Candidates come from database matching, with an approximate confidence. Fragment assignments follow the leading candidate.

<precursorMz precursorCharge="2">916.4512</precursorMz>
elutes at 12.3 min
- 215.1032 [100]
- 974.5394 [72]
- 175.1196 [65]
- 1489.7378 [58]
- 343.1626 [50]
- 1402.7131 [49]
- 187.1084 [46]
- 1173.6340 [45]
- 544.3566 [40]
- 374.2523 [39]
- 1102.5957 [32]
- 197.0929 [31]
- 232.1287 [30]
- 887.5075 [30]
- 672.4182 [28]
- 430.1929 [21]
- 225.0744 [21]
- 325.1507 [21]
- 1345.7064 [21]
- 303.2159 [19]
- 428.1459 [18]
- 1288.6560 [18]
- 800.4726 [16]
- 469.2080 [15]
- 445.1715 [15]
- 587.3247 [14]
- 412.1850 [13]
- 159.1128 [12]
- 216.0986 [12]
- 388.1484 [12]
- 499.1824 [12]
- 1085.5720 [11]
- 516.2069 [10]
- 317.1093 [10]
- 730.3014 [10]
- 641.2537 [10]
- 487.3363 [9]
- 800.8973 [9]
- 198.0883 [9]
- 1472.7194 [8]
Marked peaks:
m/z 175.1196: y1
m/z 187.1084: a2
m/z 197.0929: b2-H2O
m/z 198.0883: int QS-H2O
m/z 215.1032: b2
m/z 216.0986: int QS
m/z 303.2159: y2
m/z 317.1093: int SGGD
m/z 325.1507: b3-H2O
m/z 343.1626: b3
m/z 374.2523: y3
m/z 412.1850: b4-H2O
m/z 430.1929: b4
m/z 469.2080: b5-H2O
m/z 487.3363: y4
m/z 544.3566: y5
m/z 587.3247: y11++
m/z 641.2537: b7-H2O
m/z 672.4182: y6
m/z 730.3014: b8
m/z 800.4726: y7
m/z 800.8973: y16-NH3++
m/z 887.5075: y8
m/z 974.5394: y9
m/z 1085.5720: y10-NH3
m/z 1102.5957: y10
m/z 1173.6340: y11
m/z 1288.6560: y12
m/z 1402.7131: y14
m/z 1472.7194: y15-NH3
m/z 1489.7378: y15
Candidate sequences:
1. (fo)-SVQSGGDAQSSQQGLAKR	probable
PTMs: formylation on the N-terminus; Bonds covered: 15 of 17; Protein: Peptidoglycan-associated protein (pal, A0A0K2GHI3); Observed mass: 1830.888 Da; Order not shown by the fragments: S1-V2

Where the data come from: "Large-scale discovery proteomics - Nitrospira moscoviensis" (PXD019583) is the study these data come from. Species: Nitrospira moscoviensis. The sample: strain: M-1; genome: NZ_CP011801.1; material: cells; medium: NOB mineral salts medium with nitrite; setting: membrane bioreactor, steady state; extract: membrane protein fraction (DDM solubilised). The digest was prepared with trypsin. The peptides were measured on Q Exactive.